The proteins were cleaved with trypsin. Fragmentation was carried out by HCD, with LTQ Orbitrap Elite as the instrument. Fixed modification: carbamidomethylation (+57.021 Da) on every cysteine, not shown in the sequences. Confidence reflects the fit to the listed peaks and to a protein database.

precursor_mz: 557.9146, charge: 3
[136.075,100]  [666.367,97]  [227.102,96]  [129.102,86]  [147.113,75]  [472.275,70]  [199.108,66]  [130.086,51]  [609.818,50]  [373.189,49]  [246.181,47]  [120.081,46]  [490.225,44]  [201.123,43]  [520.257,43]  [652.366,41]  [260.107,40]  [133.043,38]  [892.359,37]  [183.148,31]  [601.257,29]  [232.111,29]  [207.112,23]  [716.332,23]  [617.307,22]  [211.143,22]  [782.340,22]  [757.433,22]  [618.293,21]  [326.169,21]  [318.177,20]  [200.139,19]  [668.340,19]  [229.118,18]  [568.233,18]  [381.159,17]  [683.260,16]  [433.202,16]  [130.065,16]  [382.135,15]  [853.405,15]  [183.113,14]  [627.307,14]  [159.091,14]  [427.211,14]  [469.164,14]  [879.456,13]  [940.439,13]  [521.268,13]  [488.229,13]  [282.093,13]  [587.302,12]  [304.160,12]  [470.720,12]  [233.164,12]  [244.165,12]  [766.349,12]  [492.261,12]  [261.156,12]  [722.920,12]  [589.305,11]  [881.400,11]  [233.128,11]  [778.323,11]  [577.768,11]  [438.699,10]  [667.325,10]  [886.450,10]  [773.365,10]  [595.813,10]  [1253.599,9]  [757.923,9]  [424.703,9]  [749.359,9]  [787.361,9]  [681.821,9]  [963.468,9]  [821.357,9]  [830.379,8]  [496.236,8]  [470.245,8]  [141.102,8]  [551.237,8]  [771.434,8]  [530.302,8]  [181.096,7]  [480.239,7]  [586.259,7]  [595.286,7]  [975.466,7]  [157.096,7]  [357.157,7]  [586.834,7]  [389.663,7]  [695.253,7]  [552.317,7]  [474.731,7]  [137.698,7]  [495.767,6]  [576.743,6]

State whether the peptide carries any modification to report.
Yes; deamidation on N12.

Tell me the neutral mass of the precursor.
1670.722 Da, calculated as (m/z − 1.00728) × 3.

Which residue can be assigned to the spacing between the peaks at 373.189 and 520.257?
Gap: 147.068 | Match: phenylalanine (F) | Residue mass: 147.068

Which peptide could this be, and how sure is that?
* CVLFPYGGCQGN[+0.9840]GNK: near certain

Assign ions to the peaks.
147.113  y1+
261.156  y2+
318.177  y3+
433.202  y4+
490.225  y5+
618.293  y6+
778.323  y7+
389.663  y7++
892.359  y9+
576.743  y11++
260.107  b2+
373.189  b3+
520.257  b4+
617.307  b5+
129.102  y1-H2O+
130.086  y1-NH3+
601.257  y6-NH3+
568.233  y11-NH3++
133.043  a1+
232.111  a2+
492.261  a4+
120.081  imm F
136.075  imm Y

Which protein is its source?
Protein AMBP (AMBP, P02760), residues 312 to 326.

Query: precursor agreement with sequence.
That is an error of +2.3 ppm, since the calculated m/z is 557.9133.

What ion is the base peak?
At m/z 136.075 the ion is imm Y, which denotes the immonium ion of tyrosine.

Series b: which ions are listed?
b2, b3, b4 and b5.